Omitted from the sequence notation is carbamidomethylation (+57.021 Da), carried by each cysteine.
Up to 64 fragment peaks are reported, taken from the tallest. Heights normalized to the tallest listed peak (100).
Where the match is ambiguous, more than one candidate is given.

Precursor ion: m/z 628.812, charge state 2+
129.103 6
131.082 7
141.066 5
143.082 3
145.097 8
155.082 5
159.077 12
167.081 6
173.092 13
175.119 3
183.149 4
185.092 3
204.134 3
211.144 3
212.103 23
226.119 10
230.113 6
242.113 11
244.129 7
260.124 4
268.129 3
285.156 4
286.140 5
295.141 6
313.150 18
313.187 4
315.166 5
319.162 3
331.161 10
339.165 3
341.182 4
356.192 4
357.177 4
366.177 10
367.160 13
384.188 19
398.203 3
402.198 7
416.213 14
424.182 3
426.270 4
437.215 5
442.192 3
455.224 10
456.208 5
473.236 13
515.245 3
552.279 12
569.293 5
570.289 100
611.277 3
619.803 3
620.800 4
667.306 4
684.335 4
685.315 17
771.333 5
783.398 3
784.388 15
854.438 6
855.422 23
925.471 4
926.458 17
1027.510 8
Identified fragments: 129.103 = y_1-H2O, 131.082 = a_2, 141.066 = b_2-H2O, 143.082 = int(AA), 145.097 = int(AT-CO), 155.082 = int(PG), 159.077 = b_2, 173.092 = int(AT), 204.134 = y_2, 212.103 = b_3-H2O, 226.119 = int(ATA-H2O), 230.113 = b_3, 242.113 = int(SAT-H2O), 244.129 = int(ATA), 260.124 = int(SAT), 286.140 = int(AVN[+0.9840]), 313.150 = b_4-H2O, 315.166 = int(ATAA), 319.162 = y_3, 331.161 = b_4, 357.177 = int(AAVN[+0.9840]), 367.160 = int(N[+0.9840]PGP), 384.188 = b_5-H2O, 398.203 = y_4-H2O, 402.198 = b_5, 416.213 = y_4, 424.182 = int(PGPDG), 455.224 = b_6-H2O, 456.208 = y_5-NH3, 473.236 = b_6, 552.279 = y_6-H2O, 570.289 = y_6, 619.803 = prec-H2O^2, 667.306 = y_7-H2O, 685.315 = y_7, 784.388 = b_9, 855.422 = y_9, 926.458 = y_10, 1027.510 = y_11
Hits:
1. ASATAAVN[+0.9840]PGPDGK	99%
PTMs: deamidation on N8; Elemental formula: C52H85N15O21; Cleavages seen: 11 of 13; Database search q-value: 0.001; From protein: Beta-crystallin B1 (CRYBB1, P07318); Residues: 8-21; Order taken from the database: A1-S2, G13-K14

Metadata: Taxonomy: Bos taurus. Recorded for this sample: material: lens cortex (laser capture microdissected). The digesting enzyme was trypsin. Run on Q Exactive Plus, fragmented with HCD.